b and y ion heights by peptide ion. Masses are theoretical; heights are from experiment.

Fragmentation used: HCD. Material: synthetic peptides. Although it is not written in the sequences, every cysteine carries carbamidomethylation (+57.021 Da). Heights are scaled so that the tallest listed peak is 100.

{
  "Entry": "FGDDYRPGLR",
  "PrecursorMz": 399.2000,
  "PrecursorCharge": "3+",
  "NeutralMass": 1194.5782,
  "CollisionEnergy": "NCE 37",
  "m_z": [175.119,205.097,221.642,288.203,299.693,320.124,345.224,381.224,438.738,442.277,496.251,524.762],
  "int": [32,4,5,2,5,1,4,100,14,78,3,22],
  "assignment": ["y1","b2","y4(2+)","y2","y5(2+)","b3","y3","y6(2+)","y7(2+)","y4","y8(2+)","y9(2+)"]
}

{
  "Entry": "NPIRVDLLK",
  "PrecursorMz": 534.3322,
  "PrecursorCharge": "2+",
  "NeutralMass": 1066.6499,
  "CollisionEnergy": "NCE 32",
  "m_z": [147.113,212.103,260.197,325.187,348.195,373.281,404.737,428.784,461.279,477.311,481.288,488.308,580.357,587.376,695.383,743.477,808.468,856.561,921.552,953.614],
  "int": [82,3,25,4,17,28,13,3,2,43,6,3,3,4,92,7,100,8,81,4],
  "assignment": ["y1","b2","y2","b3","b6(2+)","y3","b7(2+)","y7(2+)","b8(2+)","y8(2+)","b4","y4","b5","y5","b6","y6","b7","y7","b8","y8"]
}

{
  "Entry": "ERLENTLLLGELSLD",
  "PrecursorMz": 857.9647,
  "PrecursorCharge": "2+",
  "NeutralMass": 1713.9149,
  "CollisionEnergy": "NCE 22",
  "m_z": [247.129,286.151,334.161,399.235,447.245,485.272,528.278,541.814,570.325,576.288,633.309,634.846,642.321,691.388,734.904,743.368,746.393,791.446,856.452,859.477,969.536,972.561,1073.609,1082.620,1139.642,1268.684,1381.769,1468.801],
  "int": [33,4,35,2,29,5,6,14,13,7,53,81,5,41,65,5,43,13,39,25,63,4,2,100,14,37,31,12],
  "assignment": ["y2","b2","y3","b3","y4","b8(2+)","b4","b9(2+)","b10(2+)","y5","y6","b11(2+)","b5","b12(2+)","b13(2+)","b6","y7","b14(2+)","b7","y8","b8","y9","y10","b9","b10","b11","b12","b13"]
}

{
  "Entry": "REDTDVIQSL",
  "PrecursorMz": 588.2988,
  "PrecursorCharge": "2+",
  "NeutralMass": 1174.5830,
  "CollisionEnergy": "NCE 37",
  "m_z": [132.102,219.134,347.193,401.178,617.253,716.321,829.405,957.464],
  "int": [23,32,2,7,100,100,47,22],
  "assignment": ["y1","y2","y3","b3","b5","b6","b7","b8"]
}

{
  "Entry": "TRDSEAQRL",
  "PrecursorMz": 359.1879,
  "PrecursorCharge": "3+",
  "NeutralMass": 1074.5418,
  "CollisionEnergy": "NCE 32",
  "m_z": [132.102,230.611,258.156,288.203,373.183,416.262,460.215,487.299,589.258,616.341],
  "int": [7,3,14,28,43,85,64,100,46,7],
  "assignment": ["y1","b4(2+)","b2","y2","b3","y3","b4","y4","b5","y5"]
}

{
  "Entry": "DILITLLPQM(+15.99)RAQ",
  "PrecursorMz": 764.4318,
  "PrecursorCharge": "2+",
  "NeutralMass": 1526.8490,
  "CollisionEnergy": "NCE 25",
  "m_z": [147.076,229.118,342.202,373.684,374.215,430.226,455.286,521.250,537.292,556.334,593.834,649.309,650.376,669.418,746.361,782.502,859.445,972.530,1073.577,1186.661],
  "int": [1,10,31,2,1,2,12,1,2,14,3,2,2,22,100,13,32,13,31,5],
  "assignment": ["y1","b2","b3","y6(2+)","y3","y7(2+)","b4","y4","y9(2+)","b5","y10(2+)","y5","y11(2+)","b6","y6","b7","y7","y8","y9","y10"]
}

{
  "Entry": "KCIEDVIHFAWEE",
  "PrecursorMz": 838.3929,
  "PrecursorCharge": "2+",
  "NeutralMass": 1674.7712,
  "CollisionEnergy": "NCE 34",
  "m_z": [148.060,277.103,289.133,402.217,463.182,498.253,531.260,571.787,607.305,646.286,681.288,700.345,745.355,764.866,818.347,858.439,931.431,995.498,1030.499,1142.566,1145.526,1213.603,1274.569,1387.653,1399.683],
  "int": [10,16,37,11,19,100,7,43,57,16,4,10,19,12,27,48,4,19,3,11,3,12,4,4,2],
  "assignment": ["y1","y2","b2","b3","y3","b8(2+)","b4","b9(2+)","b10(2+)","b5","y5","b11(2+)","b6","b12(2+)","y6","b7","y7","b8","y8","b9","y9","b10","y10","y11","b11"]
}

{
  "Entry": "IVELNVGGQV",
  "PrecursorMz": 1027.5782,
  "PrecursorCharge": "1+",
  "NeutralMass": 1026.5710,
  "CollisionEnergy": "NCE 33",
  "m_z": [213.160,246.145,303.166,342.202,360.188,455.286,459.256,569.329,573.299,668.398,686.383,725.419,782.441,910.499],
  "int": [73,9,6,100,10,24,15,40,8,31,3,3,4,2],
  "assignment": ["b2","y2","y3","b3","y4","b4","y5","b5","y6","b6","y7","b7","b8","b9"]
}

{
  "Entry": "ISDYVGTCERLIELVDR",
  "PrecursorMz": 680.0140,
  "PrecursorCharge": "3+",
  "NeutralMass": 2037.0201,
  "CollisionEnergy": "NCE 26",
  "m_z": [175.119,201.123,316.150,479.214,502.298,507.309,571.830,578.282,591.266,631.341,647.808,651.845,702.369,730.880,744.425,780.414,861.946,919.459,962.975],
  "int": [5,16,14,7,3,1,1,6,1,5,1,4,8,100,2,51,29,67,70],
  "assignment": ["y1","b2","b3","b4","y4","y8(2+)","y9(2+)","b5","b10(2+)","y5","b11(2+)","y10(2+)","y11(2+)","y12(2+)","y6","y13(2+)","y14(2+)","y15(2+)","y16(2+)"]
}